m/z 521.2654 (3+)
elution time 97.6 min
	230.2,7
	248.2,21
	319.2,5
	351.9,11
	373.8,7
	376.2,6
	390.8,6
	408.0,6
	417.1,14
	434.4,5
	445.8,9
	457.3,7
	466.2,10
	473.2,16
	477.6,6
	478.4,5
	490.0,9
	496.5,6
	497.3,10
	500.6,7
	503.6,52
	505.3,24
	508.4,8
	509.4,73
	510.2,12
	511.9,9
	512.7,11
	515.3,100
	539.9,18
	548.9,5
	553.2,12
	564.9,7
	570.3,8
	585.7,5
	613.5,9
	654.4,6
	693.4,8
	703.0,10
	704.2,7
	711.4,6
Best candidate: [TMT6plex]-NVFSSSGTSFSGR
Assignment confidence: 90%
Other possibilities: none in contention
Mods: a TMT 6/10/11-plex tag on the N-terminus
Chemical formula: C64[13C]4H105N18[15N]O23
Precursor error: +0.5 ppm
Backbone bonds with an ion: 5 of 12
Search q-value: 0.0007
Taxon: Homo sapiens
Neutral mass: 1560.774 Da
Stretches of unproven order: N1-S6, S11-R13
Marked peaks: 319.2 [y3], 466.2 [y4], 553.2 [y5], 654.4 [y6], 711.4 [y7], 505.3 [b8^2], 548.9 [b9^2], 445.8 [b7-H2O^2], 539.9 [b9-H2O^2], 613.5 [b10-H2O^2], 515.3 [prec-H2O^3]

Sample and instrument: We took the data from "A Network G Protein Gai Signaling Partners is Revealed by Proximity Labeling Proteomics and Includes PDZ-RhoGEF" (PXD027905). Biological source: Homo sapiens. Digested with trypsin. Setup: Orbitrap Fusion, CID. The fragment scans are low resolution (about ±0.5 m/z).